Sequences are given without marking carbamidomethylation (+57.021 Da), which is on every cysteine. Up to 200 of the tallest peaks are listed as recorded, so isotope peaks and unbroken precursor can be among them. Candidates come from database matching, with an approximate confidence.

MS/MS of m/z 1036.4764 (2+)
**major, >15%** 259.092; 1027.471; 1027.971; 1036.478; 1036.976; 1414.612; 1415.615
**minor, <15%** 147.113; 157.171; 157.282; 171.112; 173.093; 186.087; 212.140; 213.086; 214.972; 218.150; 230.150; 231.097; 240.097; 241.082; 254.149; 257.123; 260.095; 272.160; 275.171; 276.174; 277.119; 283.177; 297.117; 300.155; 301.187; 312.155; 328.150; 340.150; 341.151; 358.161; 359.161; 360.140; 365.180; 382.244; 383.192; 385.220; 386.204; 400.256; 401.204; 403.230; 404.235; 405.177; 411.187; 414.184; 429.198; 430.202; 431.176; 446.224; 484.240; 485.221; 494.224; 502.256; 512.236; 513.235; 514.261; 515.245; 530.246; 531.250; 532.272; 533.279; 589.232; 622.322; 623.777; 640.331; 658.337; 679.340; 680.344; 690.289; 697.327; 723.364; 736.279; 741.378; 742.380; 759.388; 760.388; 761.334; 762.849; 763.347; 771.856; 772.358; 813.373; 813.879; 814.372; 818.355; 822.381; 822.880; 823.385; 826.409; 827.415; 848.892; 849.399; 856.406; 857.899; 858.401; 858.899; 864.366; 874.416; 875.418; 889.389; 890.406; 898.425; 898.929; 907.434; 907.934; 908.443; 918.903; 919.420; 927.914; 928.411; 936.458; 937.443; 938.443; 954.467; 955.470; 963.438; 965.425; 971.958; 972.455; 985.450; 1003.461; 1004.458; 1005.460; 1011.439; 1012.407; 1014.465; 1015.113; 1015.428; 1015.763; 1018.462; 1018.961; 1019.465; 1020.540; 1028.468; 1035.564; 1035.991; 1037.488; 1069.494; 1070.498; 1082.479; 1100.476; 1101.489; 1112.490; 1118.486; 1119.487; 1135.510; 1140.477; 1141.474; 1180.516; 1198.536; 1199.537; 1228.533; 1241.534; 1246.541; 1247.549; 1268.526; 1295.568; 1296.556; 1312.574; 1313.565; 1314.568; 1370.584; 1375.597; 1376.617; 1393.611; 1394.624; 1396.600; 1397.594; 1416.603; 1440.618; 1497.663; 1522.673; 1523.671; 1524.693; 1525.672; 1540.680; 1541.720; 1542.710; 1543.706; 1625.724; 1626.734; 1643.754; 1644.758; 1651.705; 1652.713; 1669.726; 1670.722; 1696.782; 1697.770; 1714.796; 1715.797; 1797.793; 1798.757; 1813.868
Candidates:
  EEVATKTDEDQFFEQGAK (99%)
Mods: none
Calculated monoisotopic mass: 2070.9382 Da
Precursor mass error: +0.0 ppm
Order taken from the database: none
Ion assignments:
m/z 147.113: y_1
m/z 171.112: int VA
m/z 173.093: int AT
m/z 186.087: int QG
m/z 212.140: int TK-18
m/z 218.150: y_2
m/z 230.150: int TK
m/z 231.097: a_2
m/z 241.082: b_2-18
m/z 254.149: int VAT-18
m/z 257.123: int QGA
m/z 259.092: b_2
m/z 260.095: b_2 isotope
m/z 272.160: int VAT
m/z 275.171: y_3
m/z 276.174: y_3 isotope
m/z 277.119: int FE
m/z 283.177: int ATK-18
m/z 300.155: int EVA
m/z 301.187: int ATK
m/z 340.150: b_3-18
m/z 341.151: b_3-18 isotope
m/z 358.161: b_3
m/z 359.161: b_3 isotope
m/z 385.220: y_4-18
m/z 386.204: y_4-17
m/z 400.256: int VATK
m/z 401.204: a_4
m/z 403.230: y_4
m/z 404.235: y_4 isotope
m/z 405.177: int FEQ
m/z 411.187: b_4-18
m/z 429.198: b_4
m/z 430.202: b_4 isotope
m/z 446.224: int TKTD
m/z 512.236: b_5-18
m/z 513.235: b_5-18 isotope
m/z 514.261: y_5-18
m/z 515.245: y_5-17
m/z 530.246: b_5
m/z 531.250: b_5 isotope
m/z 532.272: y_5
m/z 533.279: y_5 isotope
m/z 623.777: b_11^2
m/z 640.331: b_6-18
m/z 658.337: b_6
m/z 679.340: y_6
m/z 680.344: y_6 isotope
m/z 741.378: b_7-18
m/z 742.380: b_7-18 isotope
m/z 759.388: b_7
m/z 760.388: b_7 isotope
m/z 762.849: y_13-18^2
m/z 763.347: y_13-18^2 isotope
m/z 771.856: y_13^2
m/z 772.358: y_13^2 isotope
m/z 813.373: y_14-18^2
m/z 813.879: y_14-18^2 isotope
m/z 822.381: y_14^2
m/z 822.880: y_14^2 isotope
m/z 823.385: y_14^2 2nd isotope
m/z 826.409: y_7
m/z 827.415: y_7 isotope
m/z 848.892: y_15-18^2
m/z 849.399: y_15-18^2 isotope
m/z 856.406: b_8-18
m/z 857.899: y_15^2
m/z 858.401: y_15^2 isotope
m/z 858.899: y_15^2 2nd isotope
m/z 874.416: b_8
m/z 875.418: b_8 isotope
m/z 898.425: y_16-18^2
m/z 898.929: y_16-18^2 isotope
m/z 907.434: y_16^2
m/z 907.934: y_16^2 isotope
m/z 908.443: y_16^2 2nd isotope
m/z 918.903: b_16-18^2
m/z 927.914: b_16^2
m/z 928.411: b_16^2 isotope
m/z 936.458: y_8-18
m/z 937.443: y_8-17
m/z 938.443: y_8-17 isotope
m/z 954.467: y_8
m/z 955.470: y_8 isotope
m/z 971.958: y_17^2
m/z 972.455: y_17^2 isotope
m/z 985.450: b_9-18
m/z 1003.461: b_9
m/z 1004.458: b_9 isotope
m/z 1005.460: b_9 2nd isotope
m/z 1027.471: precursor-18^2
m/z 1027.971: precursor-18^2 isotope
m/z 1028.468: precursor-18^2 2nd isotope
m/z 1036.478: precursor^2
m/z 1036.976: precursor^2 isotope
m/z 1069.494: y_9
m/z 1070.498: y_9 isotope
m/z 1100.476: b_10-18
m/z 1101.489: b_10-18 isotope
m/z 1118.486: b_10
m/z 1119.487: b_10 isotope
m/z 1198.536: y_10
m/z 1199.537: y_10 isotope
m/z 1228.533: b_11-18
m/z 1246.541: b_11
m/z 1247.549: b_11 isotope
m/z 1313.565: y_11
m/z 1314.568: y_11 isotope
m/z 1375.597: b_12-18
m/z 1393.611: b_12
m/z 1394.624: b_12 isotope
m/z 1396.600: y_12-18
m/z 1397.594: y_12-18 isotope
m/z 1414.612: y_12
m/z 1415.615: y_12 isotope
m/z 1522.673: b_13-18
m/z 1523.671: b_13-18 isotope
m/z 1524.693: y_13-18
m/z 1525.672: y_13-17
m/z 1540.680: b_13
m/z 1542.710: y_13
m/z 1543.706: y_13 isotope
m/z 1626.734: y_14-17
m/z 1643.754: y_14
m/z 1644.758: y_14 isotope
m/z 1651.705: b_14-18
m/z 1652.713: b_14-18 isotope
m/z 1669.726: b_14
m/z 1670.722: b_14 isotope
m/z 1696.782: y_15-18
m/z 1714.796: y_15
m/z 1715.797: y_15 isotope
m/z 1797.793: b_15
m/z 1813.868: y_16

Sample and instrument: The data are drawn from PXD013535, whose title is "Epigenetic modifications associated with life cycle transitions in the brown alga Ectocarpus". Taxon: Ectocarpus siliculosus. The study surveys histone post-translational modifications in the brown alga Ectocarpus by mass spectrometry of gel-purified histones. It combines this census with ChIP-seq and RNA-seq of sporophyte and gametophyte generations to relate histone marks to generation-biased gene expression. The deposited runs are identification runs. The sample: strain: Ec32; material: histones from isolated nuclei; extract: acid-extracted histones, SDS-PAGE gel band, protease digest. The proteins were cleaved with trypsin. MS/MS on Q Exactive HF-X, fragmentation by HCD.